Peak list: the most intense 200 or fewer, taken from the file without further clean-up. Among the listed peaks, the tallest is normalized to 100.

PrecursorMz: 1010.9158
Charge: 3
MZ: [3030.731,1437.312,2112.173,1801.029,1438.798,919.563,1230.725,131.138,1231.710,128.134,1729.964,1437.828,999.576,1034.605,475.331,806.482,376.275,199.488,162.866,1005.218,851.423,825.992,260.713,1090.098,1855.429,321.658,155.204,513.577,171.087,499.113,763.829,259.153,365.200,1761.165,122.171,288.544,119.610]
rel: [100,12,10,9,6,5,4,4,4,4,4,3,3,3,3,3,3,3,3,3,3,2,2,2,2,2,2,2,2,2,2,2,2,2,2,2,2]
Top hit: (tmt)-VETGILRPGMVVTFAPVN(deam)ITTEVK(tmt)
Match confidence: 0.90
Lower-ranked matches: nothing close
Elemental formula: C132[13C]8H234N30[15N]2O39S; Monoisotopic mass: 3029.7241 Da; Mass error: +0.5 ppm; Backbone bonds with an ion: 6 of 23; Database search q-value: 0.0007; Protein: Elongation factor 1-alpha 2 (Eef1a2, P62631); Position in protein: 267-290; Taxon: Mus musculus
Fragment assignments: tag reporter at 128.134; tag reporter at 131.138; y1 at 376.275; y5 at 806.482; y6 at 919.563; y7 at 1034.605; y9 at 1230.725; b14 at 1729.964; b15 at 1801.029; b18 at 2112.173; precursor at 3030.731

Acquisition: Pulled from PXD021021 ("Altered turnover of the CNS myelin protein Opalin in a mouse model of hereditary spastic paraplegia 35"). Source species: Mus musculus. Conditions of this sample: material: brain myelin; mixed conditions: wild type and FA2H knockout at 6, 13 and 17 months. The enzyme used for digestion was trypsin. Acquisition was done on LTQ Orbitrap Velos. The software merged each recognised isotope cluster into one peak at charge 1.